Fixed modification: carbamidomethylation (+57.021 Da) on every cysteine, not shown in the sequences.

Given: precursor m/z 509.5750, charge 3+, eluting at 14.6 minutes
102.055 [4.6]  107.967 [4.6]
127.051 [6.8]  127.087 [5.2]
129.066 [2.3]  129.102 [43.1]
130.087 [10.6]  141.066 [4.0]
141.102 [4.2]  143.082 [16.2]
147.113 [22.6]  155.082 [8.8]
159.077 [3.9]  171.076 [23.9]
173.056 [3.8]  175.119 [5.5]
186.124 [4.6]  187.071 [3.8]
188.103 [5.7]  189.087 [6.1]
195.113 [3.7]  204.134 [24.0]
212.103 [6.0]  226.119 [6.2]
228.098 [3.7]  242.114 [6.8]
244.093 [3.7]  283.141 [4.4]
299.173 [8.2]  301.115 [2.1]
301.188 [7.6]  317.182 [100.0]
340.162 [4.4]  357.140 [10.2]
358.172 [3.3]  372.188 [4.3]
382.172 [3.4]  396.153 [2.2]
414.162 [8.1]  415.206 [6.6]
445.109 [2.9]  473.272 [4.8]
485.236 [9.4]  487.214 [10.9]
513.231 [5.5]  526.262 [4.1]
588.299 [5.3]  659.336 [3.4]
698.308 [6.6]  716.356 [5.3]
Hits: {"GDKGEPGGP[+15.9949]GADGVP[+15.9949]GK": "medium, 75%", "none of these": "very low, 25%"}
Measured neutral mass: 1525.703 Da
Ion assignments:
  102.06 E immonium
  127.09 internal PG-CO
  129.07 internal GA
  129.10 y1-H2O
  130.09 y1-NH3
  147.11 y1
  155.08 internal PG
  159.08 internal GE-CO
  171.08 b4-NH3++
  173.06 b2
  186.12 y2-H2O
  187.07 internal GE
  204.13 y2
  212.10 internal PGG
  228.10 internal GGP[+15.9949]
  242.11 internal P[+15.9949]GA
  244.09 internal GAD
  283.14 b3-H2O
  299.17 y3-H2O
  301.12 internal GADG
  317.18 y3
  340.16 b4-H2O
  357.14 internal P[+15.9949]GAD
  358.17 b4
  382.17 internal PGGP[+15.9949]G
  414.16 internal P[+15.9949]GADG
  415.21 y9++
  473.27 y5
  487.21 b5
  513.23 internal P[+15.9949]GADGV
  588.30 y6
  659.34 y7
  698.31 b8
  716.36 y8

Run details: Taxonomy: Homo sapiens. Laser capture microdissection of IFM or fascicle from 8 µm longitudinal sections, in-solution tryptic digestion, nanoLC (Ultimate 3000) on Q Exactive Orbitrap MS/MS. Experimental condition: material: anterior tibialis tendon; extract: fascicle (laser capture). The proteins had been digested by trypsin. Instrument | Q Exactive.